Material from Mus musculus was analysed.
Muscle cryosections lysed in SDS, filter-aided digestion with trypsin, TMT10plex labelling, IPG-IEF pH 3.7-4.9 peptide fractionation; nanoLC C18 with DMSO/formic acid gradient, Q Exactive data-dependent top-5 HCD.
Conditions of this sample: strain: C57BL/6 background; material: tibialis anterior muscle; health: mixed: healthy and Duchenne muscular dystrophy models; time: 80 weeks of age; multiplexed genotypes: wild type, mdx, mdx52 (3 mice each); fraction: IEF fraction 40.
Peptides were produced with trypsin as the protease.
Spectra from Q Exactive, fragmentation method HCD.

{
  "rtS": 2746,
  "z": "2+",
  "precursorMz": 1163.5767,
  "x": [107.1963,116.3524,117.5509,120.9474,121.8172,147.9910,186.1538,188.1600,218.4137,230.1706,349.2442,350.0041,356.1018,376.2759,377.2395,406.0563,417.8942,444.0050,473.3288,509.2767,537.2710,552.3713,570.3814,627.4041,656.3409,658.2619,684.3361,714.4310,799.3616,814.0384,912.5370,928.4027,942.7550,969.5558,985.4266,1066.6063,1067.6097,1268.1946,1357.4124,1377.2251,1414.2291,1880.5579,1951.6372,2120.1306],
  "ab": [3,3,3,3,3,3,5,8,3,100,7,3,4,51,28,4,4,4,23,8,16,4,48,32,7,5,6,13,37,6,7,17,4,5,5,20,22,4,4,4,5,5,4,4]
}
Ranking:
* (tmt)-FC(cam)FDEGSSTPGPTSGPPK(tmt) [0.99]
Modified residues: a TMT 6/10/11-plex tag on the N-terminus, carbamidomethylation on C2 and a TMT 6/10/11-plex tag on K18
Chemical formula: C97[13C]8H158N22[15N]2O33S
Theoretical neutral mass: 2325.1353 Da
Intensity explained: 82%
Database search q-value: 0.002
Source protein: Synaptopodin 2-like protein (Synpo2l, Q8BWB1)
Precursor neutral mass: 2325.139 Da
Specificity: one end was not made by the enzyme
Peak labels: 376.2759 = y1; 473.3288 = y2; 570.3814 = y3; 627.4041 = y4; 714.4310 = y5; 912.5370 = y7; 969.5558 = y8; 1066.6063 = y9; 377.2395 = b1; 537.2710 = b2; 684.3361 = b3; 799.3616 = b4; 928.4027 = b5; 985.4266 = b6; 552.3713 = y3-H2O; 349.2442 = a1; 509.2767 = a2; 656.3409 = a3; 230.1706 = cleaved tag; 1067.6097 = y9 M+1